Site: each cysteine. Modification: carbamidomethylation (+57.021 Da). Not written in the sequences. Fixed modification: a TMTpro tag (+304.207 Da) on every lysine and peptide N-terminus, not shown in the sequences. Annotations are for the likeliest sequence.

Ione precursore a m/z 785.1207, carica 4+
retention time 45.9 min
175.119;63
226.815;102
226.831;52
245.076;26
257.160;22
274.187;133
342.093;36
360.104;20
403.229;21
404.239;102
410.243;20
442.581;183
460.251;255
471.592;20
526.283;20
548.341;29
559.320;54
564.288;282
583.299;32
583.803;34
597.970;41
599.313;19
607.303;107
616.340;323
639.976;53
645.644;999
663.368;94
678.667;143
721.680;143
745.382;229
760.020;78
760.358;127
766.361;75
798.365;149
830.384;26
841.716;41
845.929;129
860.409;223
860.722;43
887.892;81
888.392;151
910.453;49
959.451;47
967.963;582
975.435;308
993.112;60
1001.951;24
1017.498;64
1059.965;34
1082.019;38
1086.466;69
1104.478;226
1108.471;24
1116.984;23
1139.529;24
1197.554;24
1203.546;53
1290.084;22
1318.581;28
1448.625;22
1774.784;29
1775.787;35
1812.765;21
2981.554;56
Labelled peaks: 175.119 (y1), 274.187 (y2), 403.229 (y3), 460.251 (y4), 559.320 (y5), 616.340 (y6), 745.382 (y7), 860.409 (y8), 975.435 (y9), 1104.478 (y10), 1203.546 (y11), 1318.581 (y12), 548.341 (b4 2+), 404.239 (b5 3+), 663.368 (b6 2+), 442.581 (b6 3+), 471.592 (b7 3+), 845.929 (b9 2+), 564.288 (b9 3+), 910.453 (b10 2+), 607.303 (b10 3+), 967.963 (b11 2+), 645.644 (b11 3+), 1017.498 (b12 2+), 678.667 (b12 3+), 1082.019 (b13 2+), 721.680 (b13 3+), 1139.529 (b14 2+), 760.020 (b14 3+), 798.365 (b15 3+), 1290.084 (b17 2+), 257.160 (y2-NH3), 599.313 (y6-NH3), 1086.466 (y10-H2O), 959.451 (b11-NH3 2+), 245.076 (internal DE), 342.093 (internal DED-H2O), 360.104 (internal DED), 760.358 (b14 3+ M+1)
Likeliest peptide: SKRDDDSYDEDVEDDEGVGEVR
Posterior probability: 0.99
Formula: C116[13C]14H203N31[15N]4O54 | Precursor error: -0.9 ppm | Share of listed intensity explained: 83% | Backbone bonds with an ion: 17 of 21 | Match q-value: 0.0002 | Order not fixed by the main ion series: S1-D4, Y8-D9

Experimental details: Proteolysis: trypsin. Mass spectrometer: Orbitrap Fusion Lumos.